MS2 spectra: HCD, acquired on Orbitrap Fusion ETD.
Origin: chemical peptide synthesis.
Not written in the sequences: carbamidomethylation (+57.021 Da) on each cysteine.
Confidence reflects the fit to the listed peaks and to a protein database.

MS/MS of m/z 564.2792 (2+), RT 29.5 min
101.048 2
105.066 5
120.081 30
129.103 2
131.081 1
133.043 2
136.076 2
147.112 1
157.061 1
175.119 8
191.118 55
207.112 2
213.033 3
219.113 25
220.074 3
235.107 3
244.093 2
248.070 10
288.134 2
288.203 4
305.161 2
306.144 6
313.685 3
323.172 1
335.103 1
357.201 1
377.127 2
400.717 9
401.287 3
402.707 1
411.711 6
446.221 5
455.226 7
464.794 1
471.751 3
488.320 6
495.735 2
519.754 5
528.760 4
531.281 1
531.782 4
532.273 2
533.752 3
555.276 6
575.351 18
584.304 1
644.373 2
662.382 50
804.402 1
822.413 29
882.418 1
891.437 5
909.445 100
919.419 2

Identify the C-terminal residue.
Arginine, R.

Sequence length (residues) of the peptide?
A total of 10 residues.

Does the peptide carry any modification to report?
No modification to report.

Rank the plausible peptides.
AFSCSSSLIR - 99%

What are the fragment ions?
909.445,y(8)
191.118,a(2)
662.382,y(6)
120.081,immonium F
822.413,y(7)
219.113,b(2)
575.351,y(5)
248.070,internal SC
175.119,y(1)
455.226,y(8)^2
411.711,y(7)^2
555.276,prec-H2O^2
488.320,y(4)
306.144,b(3)
519.754,y(9)-H2O^2
446.221,y(8)-H2O^2
891.437,y(8)-H2O
288.203,y(2)
528.760,y(9)^2
220.074,internal SC-CO
235.107,internal FS
401.287,y(3)
207.112,internal FS-CO
133.043,immonium C(cam)
644.373,y(6)-H2O
288.134,b(3)-H2O
335.103,internal SCS
402.707,y(7)-H2O^2
804.402,y(7)-H2O

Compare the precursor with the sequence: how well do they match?
The mass error is -0.2 ppm, as the calculated m/z is 564.2793.